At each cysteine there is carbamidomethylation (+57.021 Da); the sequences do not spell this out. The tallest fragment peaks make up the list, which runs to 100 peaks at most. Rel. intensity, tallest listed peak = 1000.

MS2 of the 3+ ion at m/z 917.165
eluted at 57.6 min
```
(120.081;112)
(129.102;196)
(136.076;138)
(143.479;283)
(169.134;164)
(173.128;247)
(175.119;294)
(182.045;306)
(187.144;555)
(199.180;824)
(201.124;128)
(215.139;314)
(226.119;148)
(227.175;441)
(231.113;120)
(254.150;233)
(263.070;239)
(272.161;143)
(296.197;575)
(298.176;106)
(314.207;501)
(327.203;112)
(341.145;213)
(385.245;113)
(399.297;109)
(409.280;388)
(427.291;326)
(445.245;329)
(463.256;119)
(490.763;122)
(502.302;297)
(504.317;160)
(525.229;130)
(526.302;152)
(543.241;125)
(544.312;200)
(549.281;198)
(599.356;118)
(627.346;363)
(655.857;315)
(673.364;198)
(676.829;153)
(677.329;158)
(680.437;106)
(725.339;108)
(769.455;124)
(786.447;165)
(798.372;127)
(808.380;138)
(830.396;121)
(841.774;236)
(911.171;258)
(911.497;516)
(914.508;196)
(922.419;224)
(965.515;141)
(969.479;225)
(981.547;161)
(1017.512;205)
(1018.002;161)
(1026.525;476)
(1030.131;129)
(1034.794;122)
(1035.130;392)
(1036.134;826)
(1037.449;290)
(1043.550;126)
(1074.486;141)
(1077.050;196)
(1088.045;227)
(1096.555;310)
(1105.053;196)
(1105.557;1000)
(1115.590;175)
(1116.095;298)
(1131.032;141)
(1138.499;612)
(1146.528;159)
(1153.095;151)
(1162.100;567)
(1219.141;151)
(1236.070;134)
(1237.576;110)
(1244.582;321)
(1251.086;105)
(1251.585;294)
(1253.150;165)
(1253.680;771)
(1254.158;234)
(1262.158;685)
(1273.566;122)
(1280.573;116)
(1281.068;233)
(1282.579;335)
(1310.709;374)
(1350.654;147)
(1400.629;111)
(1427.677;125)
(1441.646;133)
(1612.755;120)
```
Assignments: -
Putative peptide: not identified
Neutral mass: 2748.473 Da

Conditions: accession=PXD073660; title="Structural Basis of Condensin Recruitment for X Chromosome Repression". Sample from Caenorhabditis elegans. The sample: treatment: BS3 cross-linking; dose: 0.5 mM BS3; extract: in-gel trypsin digest of cross-linked bands. The enzyme used for digestion was trypsin. The mass spectrometer was Orbitrap Ascend.